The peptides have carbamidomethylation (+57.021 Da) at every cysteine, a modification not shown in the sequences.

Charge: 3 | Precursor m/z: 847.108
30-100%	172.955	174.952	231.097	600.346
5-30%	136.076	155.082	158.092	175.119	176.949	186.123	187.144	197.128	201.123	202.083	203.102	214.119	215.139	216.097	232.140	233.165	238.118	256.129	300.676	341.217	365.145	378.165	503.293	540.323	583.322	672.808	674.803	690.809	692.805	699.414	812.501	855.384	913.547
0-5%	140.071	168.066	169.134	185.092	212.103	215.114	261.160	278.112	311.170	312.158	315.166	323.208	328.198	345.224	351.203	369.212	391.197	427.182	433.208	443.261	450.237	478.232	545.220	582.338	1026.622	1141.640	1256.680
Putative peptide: TEFLSNYLTNVDDITLVPGTLGR as its M+1 isotope
Estimated confidence: 90%
Formula: C113H180N28O38
Calculated mass: 2537.3013 Da
Cleavages seen: 13 of 22
Source protein: Autotaxin (ENPP2, Q13822)
Position in protein: 370-392
Protein's organism: Homo sapiens
Marked peaks:
* 136.076 = immonium Y
* 155.082 = internal PG
* 158.092 = y1-NH3
* 169.134 = internal VP-CO
* 175.119 = y1
* 186.123 = internal NV-CO
* 187.144 = internal LT-CO
* 197.128 = internal VP
* 201.123 = internal LS
* 202.083 = internal SN
* 203.102 = a2
* 214.119 = internal NV
* 215.114 = y2-NH3
* 215.139 = internal LT
* 216.097 = internal TN
* 231.097 = b2
* 232.140 = y2
* 233.165 = internal FL-CO
* 238.118 = internal PGT-H2O
* 256.129 = internal PGT
* 261.160 = internal FL
* 278.112 = internal NY
* 300.676 = y6 2+
* 315.166 = internal LSN
* 328.198 = y3-NH3
* 345.224 = y3
* 365.145 = internal SNY
* 369.212 = internal PGTL
* 378.165 = b3
* 391.197 = internal NYL
* 478.232 = internal LSNY
* 503.293 = y5
* 582.338 = y6-H2O
* 583.322 = y6-NH3
* 600.346 = y6
* 699.414 = y7
* 812.501 = y8
* 855.384 = b7
* 913.547 = y9
* 1026.622 = y10
* 1256.680 = y12

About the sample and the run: Material from Homo sapiens was analysed. Experimental condition: material: aqueous humor; method: label-free shotgun LC-MS/MS, Q Exactive. The peptides come from proteins digested with trypsin. Precursors were fragmented using HCD.